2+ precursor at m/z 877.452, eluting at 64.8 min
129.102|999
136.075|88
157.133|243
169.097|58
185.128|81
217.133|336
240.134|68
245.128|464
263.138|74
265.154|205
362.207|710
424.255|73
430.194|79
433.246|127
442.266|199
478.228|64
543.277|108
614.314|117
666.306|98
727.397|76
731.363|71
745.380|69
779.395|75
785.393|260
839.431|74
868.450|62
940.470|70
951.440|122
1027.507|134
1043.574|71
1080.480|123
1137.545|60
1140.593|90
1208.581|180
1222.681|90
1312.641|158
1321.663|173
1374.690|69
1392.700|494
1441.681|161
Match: AIKEGDLSTKYDAPFV (99%)
Calculated monoisotopic mass: 1752.8934 Da | Bonds covered: 11 of 15 | Protein: Protein-glutamine gamma-glutamyltransferase 2 (TGM2, P21980) | Protein positions: 378-393 | Species: Homo sapiens
Peak assignments:
129.102|999 [n/a]
136.075|88 [immonium Y]
157.133|243 [a2]
169.097|58 [int AP]
185.128|81 [b2]
217.133|336 [int PF-CO]
240.134|68 [n/a]
245.128|464 [int PF]
263.138|74 [n/a]
265.154|205 [y2]
362.207|710 [y3]
424.255|73 [b4-H2O]
430.194|79 [int KEGD]
433.246|127 [y4]
442.266|199 [b4]
478.228|64 [int KYDA]
543.277|108 [n/a]
614.314|117 [b6]
666.306|98 [n/a]
727.397|76 [b7]
731.363|71 [n/a]
745.380|69 [b14++]
779.395|75 [n/a]
785.393|260 [y14++]
839.431|74 [y7]
868.450|62 [p-H2O++]
940.470|70 [y8]
951.440|122 [n/a]
1027.507|134 [y9]
1043.574|71 [b10]
1080.480|123 [n/a]
1137.545|60 [n/a]
1140.593|90 [y10]
1208.581|180 [n/a]
1222.681|90 [n/a]
1312.641|158 [y12]
1321.663|173 [b12]
1374.690|69 [b13-H2O]
1392.700|494 [b13]
1441.681|161 [y13]

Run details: Origin (species): Homo sapiens. Experimental condition: material: lung tissue; clinical group: adjacent non-malignant lung tissue; method: nanoLC-MS/MS, Q Exactive Plus, data-dependent, label-free. Fragmentation mode: HCD.